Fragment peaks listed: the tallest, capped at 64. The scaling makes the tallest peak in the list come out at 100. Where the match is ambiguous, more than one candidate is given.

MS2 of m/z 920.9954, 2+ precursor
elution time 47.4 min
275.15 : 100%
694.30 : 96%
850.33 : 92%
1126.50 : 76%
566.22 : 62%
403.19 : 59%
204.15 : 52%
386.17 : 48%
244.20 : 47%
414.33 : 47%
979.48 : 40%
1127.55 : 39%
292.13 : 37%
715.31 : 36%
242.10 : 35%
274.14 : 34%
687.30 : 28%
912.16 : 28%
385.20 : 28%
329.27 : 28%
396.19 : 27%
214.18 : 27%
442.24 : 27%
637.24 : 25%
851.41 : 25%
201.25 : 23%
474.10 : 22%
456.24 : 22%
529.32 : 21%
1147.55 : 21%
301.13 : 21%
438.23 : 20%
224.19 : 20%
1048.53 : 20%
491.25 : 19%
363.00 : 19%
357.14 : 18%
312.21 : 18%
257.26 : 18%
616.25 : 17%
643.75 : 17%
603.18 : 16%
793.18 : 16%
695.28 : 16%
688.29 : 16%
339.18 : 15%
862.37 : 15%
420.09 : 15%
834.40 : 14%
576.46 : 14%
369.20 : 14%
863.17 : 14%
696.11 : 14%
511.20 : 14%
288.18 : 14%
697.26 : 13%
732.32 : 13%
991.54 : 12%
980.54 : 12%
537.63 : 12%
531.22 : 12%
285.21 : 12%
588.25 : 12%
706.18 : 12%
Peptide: KISLSSVFEGVGAYQAGK
P(correct): 0.99
Formula: C83H133N21O26
Precursor error: +1.7 ppm
Cleavages seen: 15 of 17
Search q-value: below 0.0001
Stretches of unproven order: K1-I2, G17-K18
Annotated peaks: y2 (204.15); a2 (214.18); b2-H2O (224.19); b2 (242.10); y3 (275.15); a3 (301.13); b3-NH3 (312.21); b3 (329.27); y4-H2O (385.20); y4-NH3 (386.17); y4 (403.19); b4 (442.24); b5-H2O (511.20); b5 (529.32); y5 (566.22); a6 (588.25); b6 (616.25); y6 (637.24); a7 (687.30); y7 (694.30); y7 iso1 (695.28); b7 (715.31); a8 (834.40); y9 (850.33); y9 iso1 (851.41); b8 (862.37); precursor-H2O 2+ (912.16); y10 (979.48); y10 iso1 (980.54); b9 (991.54); b10 (1048.53); y11 (1126.50); y11 iso1 (1127.55); b11 (1147.55)

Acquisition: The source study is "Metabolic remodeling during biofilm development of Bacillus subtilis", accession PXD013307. The specimen is from Bacillus subtilis subsp. subtilis NCIB 3610 = ATCC 6051 = DSM 10. Recorded for this sample: strain: NCIB 3610; material: pellicle biofilm cells; time: 28 h. Proteolysis was carried out with trypsin. The experiment used HCD for fragmentation. Fragment tolerance: 0.5 m/z.